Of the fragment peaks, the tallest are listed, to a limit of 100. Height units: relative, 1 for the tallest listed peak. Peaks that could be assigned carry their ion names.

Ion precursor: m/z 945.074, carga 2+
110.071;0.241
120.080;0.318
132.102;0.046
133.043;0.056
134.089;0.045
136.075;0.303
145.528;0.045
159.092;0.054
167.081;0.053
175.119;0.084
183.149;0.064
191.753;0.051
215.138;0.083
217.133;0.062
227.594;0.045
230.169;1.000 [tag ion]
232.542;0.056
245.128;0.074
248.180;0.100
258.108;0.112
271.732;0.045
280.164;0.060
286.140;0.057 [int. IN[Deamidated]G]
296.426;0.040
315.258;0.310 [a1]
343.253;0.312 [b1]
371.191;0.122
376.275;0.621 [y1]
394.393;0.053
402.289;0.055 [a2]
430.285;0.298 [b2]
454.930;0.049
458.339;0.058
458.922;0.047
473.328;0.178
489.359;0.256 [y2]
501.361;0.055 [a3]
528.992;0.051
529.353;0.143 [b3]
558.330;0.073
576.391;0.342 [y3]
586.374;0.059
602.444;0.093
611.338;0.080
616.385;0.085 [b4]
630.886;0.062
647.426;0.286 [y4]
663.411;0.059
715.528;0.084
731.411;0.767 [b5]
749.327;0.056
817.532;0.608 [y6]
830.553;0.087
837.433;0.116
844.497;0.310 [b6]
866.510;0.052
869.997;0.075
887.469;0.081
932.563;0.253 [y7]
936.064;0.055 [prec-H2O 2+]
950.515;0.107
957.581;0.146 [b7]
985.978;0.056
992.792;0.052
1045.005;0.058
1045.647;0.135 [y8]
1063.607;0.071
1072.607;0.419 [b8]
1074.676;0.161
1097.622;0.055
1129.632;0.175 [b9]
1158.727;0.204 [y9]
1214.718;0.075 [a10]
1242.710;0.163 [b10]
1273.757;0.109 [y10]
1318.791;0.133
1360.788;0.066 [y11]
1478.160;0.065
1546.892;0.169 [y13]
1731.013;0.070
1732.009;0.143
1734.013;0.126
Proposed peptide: [TMT6plex]-ISVSDLIN[Deamidated]GIASLK[TMT6plex]
Estimated confidence: 99%
Other contenders: none close
Formula: C79[13C]8H151N17[15N]2O26
Matched intensity: 62%
Cleavages seen: 13 of 13
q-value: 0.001
Taxon: Mus musculus
Order taken from the database: none

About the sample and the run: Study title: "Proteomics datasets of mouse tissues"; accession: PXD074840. Organism: Mus musculus. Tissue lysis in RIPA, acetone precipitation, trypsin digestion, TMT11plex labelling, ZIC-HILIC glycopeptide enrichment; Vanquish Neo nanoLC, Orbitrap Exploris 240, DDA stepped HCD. Experimental condition: strain: C57BL/6N; sex: male and female mixed in TMT set. Digestion protease: trypsin. Instrument and fragmentation method: Orbitrap Exploris 240, HCD.